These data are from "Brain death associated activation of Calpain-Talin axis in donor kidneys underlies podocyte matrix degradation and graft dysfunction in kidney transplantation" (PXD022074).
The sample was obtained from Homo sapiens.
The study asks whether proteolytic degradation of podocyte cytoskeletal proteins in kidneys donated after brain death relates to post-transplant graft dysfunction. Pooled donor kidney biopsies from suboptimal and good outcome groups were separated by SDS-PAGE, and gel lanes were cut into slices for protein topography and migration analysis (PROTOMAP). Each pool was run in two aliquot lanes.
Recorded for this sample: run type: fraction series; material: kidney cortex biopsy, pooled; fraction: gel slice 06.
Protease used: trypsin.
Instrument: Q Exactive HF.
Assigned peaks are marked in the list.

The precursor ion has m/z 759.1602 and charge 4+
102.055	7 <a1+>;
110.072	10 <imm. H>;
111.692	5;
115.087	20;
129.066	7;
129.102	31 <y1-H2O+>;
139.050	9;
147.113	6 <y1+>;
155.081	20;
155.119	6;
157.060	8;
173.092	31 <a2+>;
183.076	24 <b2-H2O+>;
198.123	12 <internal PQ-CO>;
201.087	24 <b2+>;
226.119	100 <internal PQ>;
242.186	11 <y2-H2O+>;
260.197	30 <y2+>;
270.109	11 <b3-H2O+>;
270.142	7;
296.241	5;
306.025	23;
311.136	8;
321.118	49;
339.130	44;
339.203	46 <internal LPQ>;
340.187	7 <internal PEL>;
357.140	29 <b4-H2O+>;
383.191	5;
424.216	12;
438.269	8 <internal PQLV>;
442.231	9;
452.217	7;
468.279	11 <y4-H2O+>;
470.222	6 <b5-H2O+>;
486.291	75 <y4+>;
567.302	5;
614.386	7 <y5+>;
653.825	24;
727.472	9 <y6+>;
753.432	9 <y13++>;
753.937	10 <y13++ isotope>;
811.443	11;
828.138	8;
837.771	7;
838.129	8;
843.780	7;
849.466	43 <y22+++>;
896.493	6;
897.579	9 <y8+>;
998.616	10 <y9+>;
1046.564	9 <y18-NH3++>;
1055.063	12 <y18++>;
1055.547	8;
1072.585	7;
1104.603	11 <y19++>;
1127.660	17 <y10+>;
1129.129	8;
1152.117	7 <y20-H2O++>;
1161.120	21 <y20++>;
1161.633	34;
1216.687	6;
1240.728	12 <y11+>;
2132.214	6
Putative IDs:
1. EASSLPQLVEM[Oxidation]IVDHQIETGLLKPELK, probability 99%
Molecular formula: C134H225N33O44S
Precursor mass error: +0.4 ppm
Explained intensity: 63%
Cleavages seen: 15 of 26
From protein: Electrogenic sodium bicarbonate cotransporter 1 (SLC4A4, Q9Y6R1)
Taxon: Homo sapiens
Precursor neutral mass: 3032.612 Da